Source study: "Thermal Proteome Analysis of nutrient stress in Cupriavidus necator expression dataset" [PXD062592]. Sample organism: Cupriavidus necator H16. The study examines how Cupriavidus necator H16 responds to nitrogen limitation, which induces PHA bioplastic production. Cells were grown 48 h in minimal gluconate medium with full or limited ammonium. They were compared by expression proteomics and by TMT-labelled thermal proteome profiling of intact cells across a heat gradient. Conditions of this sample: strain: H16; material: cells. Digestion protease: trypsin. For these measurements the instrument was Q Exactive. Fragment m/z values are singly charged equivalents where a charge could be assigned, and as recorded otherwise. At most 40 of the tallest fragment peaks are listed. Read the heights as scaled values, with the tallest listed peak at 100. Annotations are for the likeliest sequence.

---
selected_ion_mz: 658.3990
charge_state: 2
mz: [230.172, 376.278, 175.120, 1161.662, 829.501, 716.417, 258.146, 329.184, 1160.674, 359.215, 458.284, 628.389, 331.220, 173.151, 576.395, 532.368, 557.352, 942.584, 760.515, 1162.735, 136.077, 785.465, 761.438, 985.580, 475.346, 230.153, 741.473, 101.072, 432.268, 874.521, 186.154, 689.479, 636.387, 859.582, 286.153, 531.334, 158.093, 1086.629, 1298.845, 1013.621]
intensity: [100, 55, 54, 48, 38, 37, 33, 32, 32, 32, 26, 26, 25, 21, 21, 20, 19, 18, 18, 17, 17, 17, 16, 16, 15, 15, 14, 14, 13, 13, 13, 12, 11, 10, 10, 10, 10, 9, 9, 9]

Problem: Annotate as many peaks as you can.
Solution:
  175.120 y1
  785.465 y7
  985.580 y9
  331.220 b1
  432.268 b2
  531.334 b3
  716.417 b5
  829.501 b6
  942.584 b7
  1013.621 b8
  158.093 y1-NH3
  286.153 y2-NH3
  258.146 internal TVG
  101.072 immonium Q
  230.172 whole tag

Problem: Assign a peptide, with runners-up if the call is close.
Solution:
#1 [+229.1629]-TTVGQLLAQR | 99%

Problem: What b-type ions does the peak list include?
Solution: b1, b2, b3, b5, b6, b7 and b8.

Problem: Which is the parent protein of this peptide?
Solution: Gluconokinase (gntK, Q0KCF1), residues 27 to 36.

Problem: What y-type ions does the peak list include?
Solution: y1, y7 and y9.